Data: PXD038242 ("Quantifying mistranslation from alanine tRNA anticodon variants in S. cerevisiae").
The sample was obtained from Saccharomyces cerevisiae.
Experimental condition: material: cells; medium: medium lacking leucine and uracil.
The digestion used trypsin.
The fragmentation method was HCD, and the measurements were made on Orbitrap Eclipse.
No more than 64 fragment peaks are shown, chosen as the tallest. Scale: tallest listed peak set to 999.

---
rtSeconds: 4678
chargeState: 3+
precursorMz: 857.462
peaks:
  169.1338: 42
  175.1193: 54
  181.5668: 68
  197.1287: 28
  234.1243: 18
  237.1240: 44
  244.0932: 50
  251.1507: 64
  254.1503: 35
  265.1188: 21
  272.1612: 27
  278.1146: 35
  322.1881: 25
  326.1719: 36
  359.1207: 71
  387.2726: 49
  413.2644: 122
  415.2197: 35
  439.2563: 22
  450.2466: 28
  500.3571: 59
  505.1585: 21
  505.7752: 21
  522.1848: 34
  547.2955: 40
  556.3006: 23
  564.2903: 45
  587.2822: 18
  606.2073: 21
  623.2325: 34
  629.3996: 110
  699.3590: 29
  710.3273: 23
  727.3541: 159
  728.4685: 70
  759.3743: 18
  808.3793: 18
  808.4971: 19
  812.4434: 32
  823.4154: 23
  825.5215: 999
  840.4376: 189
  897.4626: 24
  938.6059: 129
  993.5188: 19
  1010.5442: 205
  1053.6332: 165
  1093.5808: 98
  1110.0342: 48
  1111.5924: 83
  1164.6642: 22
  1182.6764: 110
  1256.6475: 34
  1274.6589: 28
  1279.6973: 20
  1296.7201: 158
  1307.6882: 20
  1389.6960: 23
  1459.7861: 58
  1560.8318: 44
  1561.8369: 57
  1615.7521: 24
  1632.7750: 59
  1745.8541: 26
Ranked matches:
#1 IHAQNYLK[Acetyl]TYNEDIPVEILVR, 99%
Formula: C117H184N30O35
Cleavages seen: 18 of 20
From protein: Proteasome subunit alpha type-3 (PRE9, P23638)
Protein positions: 93-113
Precursor neutral mass: 2569.364 Da
Stretches of unproven order: I1-H2, L19-V20
Peak identities: 169.1338 = int. PV-CO; 175.1193 = y1; 197.1287 = int. PV; 237.1240 = int. TY-CO; 244.0932 = int. NE; 251.1507 = b2; 254.1503 = int. K[Acetyl]T-H2O; 265.1188 = int. TY; 272.1612 = int. K[Acetyl]T; 278.1146 = int. NY; 322.1881 = b3; 326.1719 = int. DIP; 359.1207 = int. NED; 387.2726 = y3; 413.2644 = y7²⁺; 439.2563 = int. IPVE; 450.2466 = b4; 500.3571 = y4; 505.7752 = b8²⁺; 522.1848 = int. YNED; 547.2955 = b9-H2O²⁺; 556.3006 = b9²⁺; 564.2903 = b5; 629.3996 = y5; 699.3590 = a6; 710.3273 = b6-NH3; 727.3541 = b6; 728.4685 = y6; 759.3743 = b12²⁺; 808.3793 = b13-NH3²⁺; 808.4971 = y7-NH3; 812.4434 = a7; 823.4154 = b7-NH3; 825.5215 = y7; 840.4376 = b7; 938.6059 = y8; 993.5188 = b8-NH3; 1010.5442 = b8; 1053.6332 = y9; 1093.5808 = b9-H2O; 1111.5924 = b9; 1164.6642 = y10-H2O; 1182.6764 = y10; 1256.6475 = b10-H2O; 1274.6589 = b10; 1279.6973 = y11-NH3; 1296.7201 = y11; 1459.7861 = y12; 1560.8318 = y13; 1561.8369 = y13 13C; 1615.7521 = b13-NH3; 1632.7750 = b13; 1745.8541 = b14